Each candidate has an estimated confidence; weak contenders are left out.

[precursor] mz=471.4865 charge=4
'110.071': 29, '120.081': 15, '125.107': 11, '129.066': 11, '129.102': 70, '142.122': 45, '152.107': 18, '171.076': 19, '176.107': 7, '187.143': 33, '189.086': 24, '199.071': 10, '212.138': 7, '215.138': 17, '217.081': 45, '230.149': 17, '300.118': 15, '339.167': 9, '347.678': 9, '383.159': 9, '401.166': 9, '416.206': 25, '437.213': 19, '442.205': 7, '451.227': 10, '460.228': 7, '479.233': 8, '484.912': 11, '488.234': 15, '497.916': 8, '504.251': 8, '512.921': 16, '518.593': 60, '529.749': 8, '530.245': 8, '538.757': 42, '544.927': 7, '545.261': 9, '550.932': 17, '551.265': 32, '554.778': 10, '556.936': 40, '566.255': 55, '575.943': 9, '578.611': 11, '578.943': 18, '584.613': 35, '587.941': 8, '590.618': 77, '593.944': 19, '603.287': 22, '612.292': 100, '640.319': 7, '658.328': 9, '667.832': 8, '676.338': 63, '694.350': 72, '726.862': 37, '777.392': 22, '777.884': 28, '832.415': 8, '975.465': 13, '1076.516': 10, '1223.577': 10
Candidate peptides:
  LTDTTKFTGSHKERFD | 99%
Modifications: none | Precursor error: -2.8 ppm | Matched intensity: 66% | Bonds covered: 12 of 15 | Order not fixed by the main ion series: G9-S10, R14-D16
Interpreted peaks: y_3 (437.213), y_4 (566.255), y_5 (694.350), y_5^2 (347.678), y_6^2 (416.206), y_8 (975.465), y_8^2 (488.234), y_9 (1076.516), y_9^2 (538.757), y_10 (1223.577), y_10^2 (612.292), y_11^2 (676.338), y_11^3 (451.227), y_12^2 (726.862), y_12^3 (484.912), y_13^2 (777.392), y_13^3 (518.593), y_14^3 (556.936), y_15^3 (590.618), b_2 (215.138), y_5-NH3^2 (339.167), y_8-H2O^2 (479.233), y_9-H2O^2 (529.749), y_9-NH3^2 (530.245), y_10-H2O^2 (603.287), y_11-NH3^2 (667.832), a_2 (187.143), int. TD-CO (189.086), int. TD-H2O (199.071), int. TK-H2O (212.138), int. TD (217.081), int. TK (230.149), imm(H) (110.071), imm(F) (120.081)

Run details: This one is from Homo sapiens. The fragments were produced by HCD.